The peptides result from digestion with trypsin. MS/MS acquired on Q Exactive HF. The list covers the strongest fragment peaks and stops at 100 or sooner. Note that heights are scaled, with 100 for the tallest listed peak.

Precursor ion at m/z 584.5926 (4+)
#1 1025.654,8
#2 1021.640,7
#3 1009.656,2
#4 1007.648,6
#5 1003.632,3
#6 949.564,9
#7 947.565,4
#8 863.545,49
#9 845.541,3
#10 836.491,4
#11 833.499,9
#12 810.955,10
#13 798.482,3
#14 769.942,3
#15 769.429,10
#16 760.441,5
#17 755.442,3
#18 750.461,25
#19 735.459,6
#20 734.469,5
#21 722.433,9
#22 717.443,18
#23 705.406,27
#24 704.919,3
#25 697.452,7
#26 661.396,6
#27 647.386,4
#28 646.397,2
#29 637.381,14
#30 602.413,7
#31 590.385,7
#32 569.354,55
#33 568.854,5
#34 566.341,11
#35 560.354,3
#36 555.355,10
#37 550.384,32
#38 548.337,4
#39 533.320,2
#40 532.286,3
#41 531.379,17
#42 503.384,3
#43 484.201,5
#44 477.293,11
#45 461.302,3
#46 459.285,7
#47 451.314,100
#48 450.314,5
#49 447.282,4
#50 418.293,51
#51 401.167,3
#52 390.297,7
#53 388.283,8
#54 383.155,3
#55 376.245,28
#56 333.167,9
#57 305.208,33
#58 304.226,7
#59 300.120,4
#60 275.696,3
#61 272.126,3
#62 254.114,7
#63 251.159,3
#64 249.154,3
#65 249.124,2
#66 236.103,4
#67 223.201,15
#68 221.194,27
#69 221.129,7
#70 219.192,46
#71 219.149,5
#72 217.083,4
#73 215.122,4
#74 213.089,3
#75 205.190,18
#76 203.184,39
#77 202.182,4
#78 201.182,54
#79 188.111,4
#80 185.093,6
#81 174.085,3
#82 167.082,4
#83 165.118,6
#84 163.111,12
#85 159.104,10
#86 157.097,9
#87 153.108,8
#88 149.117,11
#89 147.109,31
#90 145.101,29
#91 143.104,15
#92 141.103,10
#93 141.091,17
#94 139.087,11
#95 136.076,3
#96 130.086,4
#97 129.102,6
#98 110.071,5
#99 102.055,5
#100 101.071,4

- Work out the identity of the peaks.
  102.055,E immonium
275.696,y2(2+)
305.208,whole tag
376.245,b1
401.167,internal PSSE
451.314,y1
459.285,b2-H2O
477.293,b2
550.384,y2
560.354,b5-H2O(2+)
569.354,b5(2+)
590.385,b3
661.396,b7(2+)
697.452,y3
704.919,b8(2+)
705.406,b4
760.441,b9-H2O(2+)
769.429,b9(2+)
810.955,b10-H2O(2+)

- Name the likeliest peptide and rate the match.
  [iTRAQ8plex]-ATLDK[iTRAQ8plex]PSSETFVK[iTRAQ8plex]
How sure: 99%